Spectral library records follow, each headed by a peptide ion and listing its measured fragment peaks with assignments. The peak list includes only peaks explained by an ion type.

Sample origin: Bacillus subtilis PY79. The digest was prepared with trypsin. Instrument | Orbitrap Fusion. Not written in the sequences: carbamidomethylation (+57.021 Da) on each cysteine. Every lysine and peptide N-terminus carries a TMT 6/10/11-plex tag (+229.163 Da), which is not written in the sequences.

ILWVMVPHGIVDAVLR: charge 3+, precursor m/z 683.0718
110.072 241 immonium H
175.120 373 y1
230.171 999 intact tag
343.256 131 b1
456.341 228 b2
458.311 243 y4
642.421 422 b3
741.490 510 b4
842.513 344 y8
844.535 112 a5
872.531 382 b5
979.570 216 y9
1076.625 289 y10
Est. probability: 99%

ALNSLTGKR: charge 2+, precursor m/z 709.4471
175.120 64 y1
230.171 260 intact tag
273.214 74 a1
301.209 134 b1
386.298 22 a2
414.293 58 b2
500.342 11 a3
528.337 46 b3
572.374 19 y3-17
587.372 12 a4
589.399 14 y3
615.369 43 b4
622.390 22 b8^2+
673.422 30 y4-17
690.449 20 y4
700.450 62 parent-18^2+
728.455 27 b5
786.505 12 y5-17
803.536 18 y5
829.501 30 b6
886.521 13 b7
890.565 44 y6
987.582 47 y7-17
1004.608 86 y7
1100.663 26 y8-17
1117.693 80 y8
1417.894 999 parent
Est. probability: 99%

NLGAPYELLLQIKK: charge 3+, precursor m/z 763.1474
230.171 821 intact tag
316.220 55 a1
344.215 273 b1
376.278 293 y1
390.168 214 internal PYE
429.305 103 a2
457.300 139 b2
503.254 80 internal PYEL
514.322 277 b3
557.365 126 a4
585.360 706 b4
616.339 48 internal PYELL
682.419 85 b5
733.540 236 y2
845.479 120 b6
846.625 244 y3
852.054 56 y10^2+
957.661 70 y4-17
974.523 485 b7
974.684 328 y4
1087.609 181 b8
1087.771 325 y5
1200.694 133 b9
1200.856 159 y6
1313.783 53 b10
1313.946 110 y7
2287.446 999 parent
Est. probability: 99%